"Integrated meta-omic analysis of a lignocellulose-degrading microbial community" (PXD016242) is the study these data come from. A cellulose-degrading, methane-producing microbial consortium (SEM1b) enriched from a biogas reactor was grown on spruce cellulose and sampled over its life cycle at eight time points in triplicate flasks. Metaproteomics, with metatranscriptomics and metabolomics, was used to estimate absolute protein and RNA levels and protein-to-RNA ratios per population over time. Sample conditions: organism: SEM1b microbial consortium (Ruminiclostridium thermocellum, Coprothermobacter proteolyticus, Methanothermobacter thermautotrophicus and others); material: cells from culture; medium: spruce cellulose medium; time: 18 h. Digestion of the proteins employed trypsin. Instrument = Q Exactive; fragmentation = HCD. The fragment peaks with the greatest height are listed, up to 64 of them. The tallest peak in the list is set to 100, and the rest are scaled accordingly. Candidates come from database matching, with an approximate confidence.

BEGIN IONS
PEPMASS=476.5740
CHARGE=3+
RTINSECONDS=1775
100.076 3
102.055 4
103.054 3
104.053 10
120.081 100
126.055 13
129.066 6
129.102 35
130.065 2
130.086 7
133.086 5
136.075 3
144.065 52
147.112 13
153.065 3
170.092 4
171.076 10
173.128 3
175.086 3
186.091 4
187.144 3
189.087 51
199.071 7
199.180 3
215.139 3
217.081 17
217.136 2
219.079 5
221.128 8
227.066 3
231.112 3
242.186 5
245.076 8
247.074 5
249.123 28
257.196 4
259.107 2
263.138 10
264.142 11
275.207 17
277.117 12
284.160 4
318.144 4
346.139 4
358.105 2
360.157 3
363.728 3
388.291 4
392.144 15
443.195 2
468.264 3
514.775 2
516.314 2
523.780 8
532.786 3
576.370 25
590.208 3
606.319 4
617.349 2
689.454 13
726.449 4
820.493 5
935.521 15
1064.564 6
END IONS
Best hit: DTFEDMLTSIKK
Confidence: confident
Could also be: -
Modifications: none | Calculated monoisotopic mass: 1426.7014 Da | Share of listed intensity explained: 74% | Cleavages seen: 9 of 11 | Protein match: TldD protein (tldD, B5Y9Y2) | Order taken from the database: D1-T2, T8-S9
Assigned peaks: [(120.08, "imm. F"), (189.09, "a2"), (129.10, "y1-H2O"), (249.12, "int. TF"), (576.37, "y5"), (217.08, "b2"), (275.21, "y2"), (392.14, "int. FED"), (935.52, "y8"), (147.11, "y1"), (689.45, "y6"), (277.12, "int. FE"), (104.05, "imm. M"), (221.13, "int. TF-CO"), (245.08, "int. ED"), (523.78, "y9-H2O++"), (199.07, "b2-H2O"), (130.09, "y1-NH3"), (1064.56, "y9"), (242.19, "int. IK"), (219.08, "int. DM-CO"), (247.07, "int. DM"), (820.49, "y7"), (102.06, "imm. E"), (346.14, "b3-H2O"), (257.20, "y2-H2O"), (388.29, "y3"), (606.32, "y10++"), (187.14, "int. LT-CO"), (231.11, "int. TF-H2O"), (532.79, "y9++"), (590.21, "b5-H2O"), (360.16, "int. DML"), (215.14, "int. LT"), (227.07, "int. ED-H2O"), (468.26, "y8++"), (259.11, "int. FE-H2O")]